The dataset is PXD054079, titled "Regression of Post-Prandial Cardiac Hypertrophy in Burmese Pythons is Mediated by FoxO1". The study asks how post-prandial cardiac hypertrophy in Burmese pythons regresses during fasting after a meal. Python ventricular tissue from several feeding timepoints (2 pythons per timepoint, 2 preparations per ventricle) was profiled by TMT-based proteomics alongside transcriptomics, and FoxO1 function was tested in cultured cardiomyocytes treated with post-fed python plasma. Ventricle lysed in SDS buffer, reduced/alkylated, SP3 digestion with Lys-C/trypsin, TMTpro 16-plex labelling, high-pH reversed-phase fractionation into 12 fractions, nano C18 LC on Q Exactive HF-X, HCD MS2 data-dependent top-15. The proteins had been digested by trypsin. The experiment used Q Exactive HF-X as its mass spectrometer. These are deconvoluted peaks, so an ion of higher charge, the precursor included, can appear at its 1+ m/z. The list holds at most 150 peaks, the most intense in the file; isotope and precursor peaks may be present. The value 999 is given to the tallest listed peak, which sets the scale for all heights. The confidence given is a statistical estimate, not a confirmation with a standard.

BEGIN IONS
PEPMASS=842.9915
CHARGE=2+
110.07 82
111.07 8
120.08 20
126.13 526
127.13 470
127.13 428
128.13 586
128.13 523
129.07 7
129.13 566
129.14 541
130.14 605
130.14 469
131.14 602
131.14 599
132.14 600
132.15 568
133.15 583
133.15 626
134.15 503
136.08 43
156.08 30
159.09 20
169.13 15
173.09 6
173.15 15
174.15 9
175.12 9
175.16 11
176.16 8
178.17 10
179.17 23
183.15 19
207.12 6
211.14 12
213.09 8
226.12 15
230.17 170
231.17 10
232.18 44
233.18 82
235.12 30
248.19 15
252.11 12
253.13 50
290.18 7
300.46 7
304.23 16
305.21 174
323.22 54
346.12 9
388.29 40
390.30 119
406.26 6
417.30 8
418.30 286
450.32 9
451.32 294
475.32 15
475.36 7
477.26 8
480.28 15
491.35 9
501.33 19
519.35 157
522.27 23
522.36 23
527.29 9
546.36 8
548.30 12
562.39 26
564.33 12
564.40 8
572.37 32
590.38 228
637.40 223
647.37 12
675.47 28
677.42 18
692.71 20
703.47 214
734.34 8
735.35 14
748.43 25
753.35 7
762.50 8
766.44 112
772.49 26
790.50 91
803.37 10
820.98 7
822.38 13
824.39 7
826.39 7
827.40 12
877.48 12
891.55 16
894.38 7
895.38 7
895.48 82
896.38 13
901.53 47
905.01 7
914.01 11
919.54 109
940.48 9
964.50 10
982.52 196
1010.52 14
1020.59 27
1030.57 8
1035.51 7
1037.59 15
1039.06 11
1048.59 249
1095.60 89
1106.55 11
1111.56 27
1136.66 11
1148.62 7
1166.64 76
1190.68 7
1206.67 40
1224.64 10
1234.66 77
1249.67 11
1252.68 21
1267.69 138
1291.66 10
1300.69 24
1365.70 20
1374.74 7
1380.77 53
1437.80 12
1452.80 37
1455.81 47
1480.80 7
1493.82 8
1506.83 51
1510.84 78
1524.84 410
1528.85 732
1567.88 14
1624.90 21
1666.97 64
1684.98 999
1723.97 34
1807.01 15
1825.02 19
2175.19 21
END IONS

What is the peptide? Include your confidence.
{"[TMTpro]-LTALSEEWK[TMTpro]": 0.99}

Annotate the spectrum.
1684.98 precursor; 133.15 tag reporter; 130.14 tag reporter; 131.14 tag reporter; 132.14 tag reporter; 131.14 tag reporter; 128.13 tag reporter; 133.15 tag reporter; 132.15 tag reporter; 129.13 tag reporter; 129.14 tag reporter; 126.13 tag reporter; 128.13 tag reporter; 134.15 tag reporter; 127.13 tag reporter; 130.14 tag reporter; 127.13 tag reporter; 451.32 y1; 418.30 b1; 1048.59 b7; 590.38 b3; 637.40 y2; 703.47 b4; 982.52 y5; 305.21 whole tag; 519.35 b2; 1267.69 y8; 390.30 a1; 766.44 y3; 919.54 b6; 790.50 b5; 1095.60 y6; 895.48 y4; 1234.66 b8; 1166.64 y7; 901.53 b6-H2O; 1206.67 a8; 572.37 b3-H2O; 675.47 a4; 1020.59 a7; 772.49 b5-H2O; 562.39 a3; 748.43 y3-H2O; 159.09 imm W; 501.33 b2-H2O; 891.55 a6; 877.48 y4-H2O; 548.30 y6(2+); 1249.67 y8-H2O; 964.50 y5-H2O; 346.12 int(SEE); 491.35 a2; 762.50 a5; 1030.57 b7-H2O; 1148.62 y7-H2O; 173.09 int(TA)

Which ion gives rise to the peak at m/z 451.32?
m/z 451.32 is assigned as y1, that is, the last residue (K), charge 1+.

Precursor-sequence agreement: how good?
Taking 842.9919 as the calculated m/z, the error equals -0.5 ppm.

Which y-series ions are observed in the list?
y1, y2, y3, y4, y5, y6, y7 and y8.